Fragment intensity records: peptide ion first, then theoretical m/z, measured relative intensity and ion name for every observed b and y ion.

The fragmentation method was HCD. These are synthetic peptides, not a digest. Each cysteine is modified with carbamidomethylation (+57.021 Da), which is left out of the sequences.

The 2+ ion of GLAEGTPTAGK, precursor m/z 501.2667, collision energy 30
• 631.341   1000 y7
• 831.421   856 y9
• 171.113   824 b2
• 473.272   599 y5
• 760.384   570 y8
• 242.150   345 b3
• 574.320   118 y6
• 275.171   90 y3
• 204.134   75 y2
• 416.214   55 y9(2+)
• 371.193   47 b4
• 376.219   32 y4
• 147.113   21 y1
• 428.214   20 b5
• 237.140   16 y5(2+)
• 529.262   16 b6
• 380.695   15 y8(2+)

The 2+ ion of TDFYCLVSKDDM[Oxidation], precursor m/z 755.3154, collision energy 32
• 611.234   1000 y5
• 364.150   618 b3
• 217.082   603 b2
• 710.303   564 y6
• 983.417   459 y8
• 823.387   393 y7
• 524.202   332 y4
• 166.053   186 y1
• 1146.481   156 y9
• 281.080   83 y2
• 527.214   81 b4
• 396.107   61 y3
• 800.328   61 b6
• 687.244   49 b5
• 1229.551   39 b10
• 1344.578   31 b11
• 1293.549   29 y10
• 492.212   26 y8(2+)
• 573.744   7 y9(2+)

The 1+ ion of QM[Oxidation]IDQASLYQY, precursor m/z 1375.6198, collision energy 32
• 504.212   1000 b4
• 276.101   794 b2
• 389.185   520 b3
• 703.308   519 b6
• 632.271   424 b5
• 790.340   407 b7
• 473.203   322 y3
• 903.424   306 b8
• 1066.487   238 b9

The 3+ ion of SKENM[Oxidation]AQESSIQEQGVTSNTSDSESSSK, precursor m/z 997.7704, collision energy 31
• 1229.513   1000 y12
• 1128.465   512 y11
• 1385.603   443 y14
• 826.342   305 y8
• 1041.433   285 y10
• 408.209   261 y4
• 1221.542   257 b11
• 927.390   247 y9
• 624.284   245 y6
• 832.365   214 b15(2+)
• 934.393   174 b8
• 739.310   173 y7
• 1108.458   158 b10
• 805.351   150 b7
• 739.825   149 b13(2+)
• 1349.600   137 b12
• 606.255   128 b5
• 1021.425   120 b9
• 1328.581   119 y13
• 321.177   108 y3
• 1478.643   103 b13
• 677.292   90 b6
• 216.134   86 b2
• 1513.661   79 y15
• 234.145   74 y2
• 1642.704   56 y16
• 675.304   52 b12(2+)
• 1193.528   50 y23(2+)
• 467.700   42 b8(2+)
• 803.854   40 b14(2+)
• 757.334   39 y15(2+)
• 611.274   38 b11(2+)
• 147.113   37 y1
• 345.177   36 b3
• 230.114   35 b4(2+)
• 459.220   31 b4
• 615.260   30 y12(2+)
• 932.423   30 b17(2+)
• 881.899   27 b16(2+)
• 511.216   27 b9(2+)
• 1606.701   25 b14
• 1770.762   23 y17
• 554.732   18 b10(2+)
• 161.092   14 y3(2+)

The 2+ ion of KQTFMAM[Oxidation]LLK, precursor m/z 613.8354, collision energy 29
• 970.510   1000 y8
• 1098.569   453 y9
• 147.113   360 y1
• 869.462   294 y7
• 257.161   249 b2
• 967.474   239 b8
• 260.197   228 y2
• 722.394   206 y6
• 591.353   192 y5
• 1080.558   192 b9
• 540.783   183 b9(2+)
• 854.390   173 b7
• 427.699   157 b7(2+)
• 707.354   100 b6
• 373.281   85 y3
• 358.208   82 b3
• 520.316   76 y4
• 549.788   28 y9(2+)
• 636.317   24 b5
• 435.235   16 y7(2+)